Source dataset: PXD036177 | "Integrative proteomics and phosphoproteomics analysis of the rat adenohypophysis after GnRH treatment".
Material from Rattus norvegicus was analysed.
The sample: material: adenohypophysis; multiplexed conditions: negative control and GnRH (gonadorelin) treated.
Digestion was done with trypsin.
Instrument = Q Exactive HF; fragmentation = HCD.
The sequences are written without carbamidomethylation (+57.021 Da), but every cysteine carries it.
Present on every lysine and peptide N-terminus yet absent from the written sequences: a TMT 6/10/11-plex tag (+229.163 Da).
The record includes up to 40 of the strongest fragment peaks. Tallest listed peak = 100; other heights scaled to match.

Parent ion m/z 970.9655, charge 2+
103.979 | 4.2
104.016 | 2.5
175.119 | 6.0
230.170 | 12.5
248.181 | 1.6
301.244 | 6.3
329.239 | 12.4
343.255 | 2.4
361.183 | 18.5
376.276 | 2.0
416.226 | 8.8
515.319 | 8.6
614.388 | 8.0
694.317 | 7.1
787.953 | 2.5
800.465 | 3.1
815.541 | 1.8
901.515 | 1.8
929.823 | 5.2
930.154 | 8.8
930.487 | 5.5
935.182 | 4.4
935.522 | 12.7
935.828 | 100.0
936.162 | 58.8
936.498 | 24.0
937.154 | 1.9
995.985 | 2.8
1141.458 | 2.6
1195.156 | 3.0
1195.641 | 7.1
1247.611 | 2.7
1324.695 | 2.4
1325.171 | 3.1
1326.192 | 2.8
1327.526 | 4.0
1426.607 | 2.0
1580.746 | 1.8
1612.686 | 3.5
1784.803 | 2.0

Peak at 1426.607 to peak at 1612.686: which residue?
That is a gap of 186.079, so it matches tryptophan (W) (residue mass 186.079).

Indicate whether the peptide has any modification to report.
Nope.

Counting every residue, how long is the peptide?
14 residues long.

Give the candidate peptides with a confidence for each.
1. VWVWTACDFADGER (0.99)

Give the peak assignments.
y3 361.18, cleaved tag 230.17, b1 329.24, b2 515.32, b3 614.39, y6 694.32, a1 301.24, y1 175.12, y13 1612.69, b4 800.47, b8 1247.61, y10 1141.46, y12 1426.61, b5 901.52, b11 1580.75

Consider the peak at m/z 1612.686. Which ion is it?
The ion y13 accounts for m/z 1612.686: the last 13 residues (WVWTACDFADGER), charge 1+.

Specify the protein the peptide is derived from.
E3 SUMO-protein ligase RanBP2 (Ranbp2, A0A8I5YC36), residues 2276 to 2289.

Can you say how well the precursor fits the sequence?
The calculated m/z equals 970.9618; accordingly, the error equals +3.8 ppm.